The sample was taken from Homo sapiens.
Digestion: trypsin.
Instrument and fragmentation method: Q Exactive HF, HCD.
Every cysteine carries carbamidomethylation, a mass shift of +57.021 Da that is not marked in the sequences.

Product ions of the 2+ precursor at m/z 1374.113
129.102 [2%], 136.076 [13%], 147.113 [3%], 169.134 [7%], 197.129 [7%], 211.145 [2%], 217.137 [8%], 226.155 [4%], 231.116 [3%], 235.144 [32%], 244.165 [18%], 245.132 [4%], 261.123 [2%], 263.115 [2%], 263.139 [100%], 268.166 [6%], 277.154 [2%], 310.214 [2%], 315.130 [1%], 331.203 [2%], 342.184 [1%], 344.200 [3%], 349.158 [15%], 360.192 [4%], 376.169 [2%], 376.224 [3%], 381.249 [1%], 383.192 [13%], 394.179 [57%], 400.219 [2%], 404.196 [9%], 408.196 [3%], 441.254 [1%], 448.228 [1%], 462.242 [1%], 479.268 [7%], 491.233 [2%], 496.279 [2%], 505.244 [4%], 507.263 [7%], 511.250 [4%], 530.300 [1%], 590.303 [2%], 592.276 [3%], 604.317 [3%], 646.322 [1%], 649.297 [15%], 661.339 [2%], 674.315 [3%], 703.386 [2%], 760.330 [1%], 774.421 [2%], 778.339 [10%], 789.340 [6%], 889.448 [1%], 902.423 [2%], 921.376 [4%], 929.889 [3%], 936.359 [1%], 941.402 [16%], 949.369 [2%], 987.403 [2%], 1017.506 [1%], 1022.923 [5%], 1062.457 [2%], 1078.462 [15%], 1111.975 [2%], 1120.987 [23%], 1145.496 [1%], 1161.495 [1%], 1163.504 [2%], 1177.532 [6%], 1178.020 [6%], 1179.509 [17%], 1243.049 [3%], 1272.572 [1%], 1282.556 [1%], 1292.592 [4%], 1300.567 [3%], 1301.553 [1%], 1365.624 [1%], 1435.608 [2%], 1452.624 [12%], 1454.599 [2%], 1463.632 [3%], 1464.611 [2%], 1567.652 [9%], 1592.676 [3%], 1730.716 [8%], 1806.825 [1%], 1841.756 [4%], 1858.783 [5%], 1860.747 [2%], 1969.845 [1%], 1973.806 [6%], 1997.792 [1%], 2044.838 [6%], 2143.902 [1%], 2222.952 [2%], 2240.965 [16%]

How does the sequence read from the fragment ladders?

A neutral mass of 2746.211 Da follows from the precursor at m/z 1374.113 with charge 2+.

y ions, from the C-terminus, starting at water plus a proton (19.018):
y1 147.113: +128.095 = K
y2 244.165: +97.052 = P
y3 404.196: +160.031 = C(+57.02)
y4 505.244: +101.048 = T
y5 592.276: +87.032 = S
y6 649.297: +57.021 = G
y7 778.339: +129.042 = E
y8 941.402: +163.063 = Y
y9 1078.462: +137.060 = H
y10 1179.509: +101.047 = T
y11 1292.592: +113.083 = L/I
y12 1452.624: +160.032 = C(+57.02)
y13 1567.652: +115.028 = D
y14 1730.716: +163.064 = Y
y15 1858.783: +128.067 = Q
y16 1973.806: +115.023 = D
y17 2044.838: +71.032 = A
y18 2143.902: +99.064 = V
y19 2240.965: +97.063 = P
Last y -> MH+ (whole peptide): 506.25 = an open gap

Reading the b ions from the N-terminus, with a proton (1.007) as the start:
b2 263.139: +262.132 = a gap consistent with V + Y
b3 394.179: +131.040 = M
b4 507.263: +113.084 = L/I
b5 604.317: +97.054 = P
b6 703.386: +99.069 = V
b7 774.421: +71.035 = A
b8 889.448: +115.027 = D
b9 1017.506: +128.058 = Q
b(n) 1806.825: +789.319 = an open gap

These steps get as far as {262.132}MLPVADQYDCLTHYEGSTCPK, leaving the gaps open. L stands for leucine or isoleucine, which have the same mass.

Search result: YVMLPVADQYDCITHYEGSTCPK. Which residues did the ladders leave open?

The gap of 262.132 is YV, calculated 262.132.
Total: 2746.208 Da calculated, 2746.211 Da from the precursor.

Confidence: 99%
Explained peaks: 129.102 is y1-H2O | 136.076 is immonium Y | 147.113 is y1 | 169.134 is internal-PV-CO | 197.129 is internal-PV | 211.145 is internal-LP | 226.155 is y2-H2O | 231.116 is internal-VM | 235.144 is a2 | 244.165 is y2 | 245.132 is b2-H2O | 263.139 is b2 | 268.166 is internal-PVA | 310.214 is internal-LPV | 315.130 is internal-ADQ | 342.184 is internal-MLP | 344.200 is internal-VML | 376.169 is b3-H2O | 381.249 is internal-LPVA | 383.192 is internal-PVAD | 394.179 is b3 | 404.196 is y3 | 441.254 is internal-VMLP | 479.268 is a4 | 505.244 is y4 | 507.263 is b4 | 511.250 is internal-PVADQ | 592.276 is y5 | 604.317 is b5 | 649.297 is y6 | 674.315 is internal-PVADQY | 703.386 is b6 | 760.330 is y7-H2O | 774.421 is b7 | 778.339 is y7 | 889.448 is b8 | 921.376 is y15-NH3²⁺ | 929.889 is y15²⁺ | 941.402 is y8 | 987.403 is y16²⁺ | 1017.506 is b9 | 1022.923 is y17²⁺ | 1078.462 is y9 | 1111.975 is y19-H2O²⁺ | 1120.987 is y19²⁺ | 1161.495 is y10-H2O | 1163.504 is b20-H2O²⁺ | 1177.532 is y20²⁺ | 1179.509 is y10 | 1243.049 is y21²⁺ | 1292.592 is y11 | 1435.608 is y12-NH3 | 1452.624 is y12 | 1567.652 is y13 | 1730.716 is y14 | 1806.825 is b15 | 1841.756 is y15-NH3 | 1858.783 is y15 | 1973.806 is y16 | 2044.838 is y17 | 2143.902 is y18 | 2222.952 is y19-H2O | 2240.965 is y19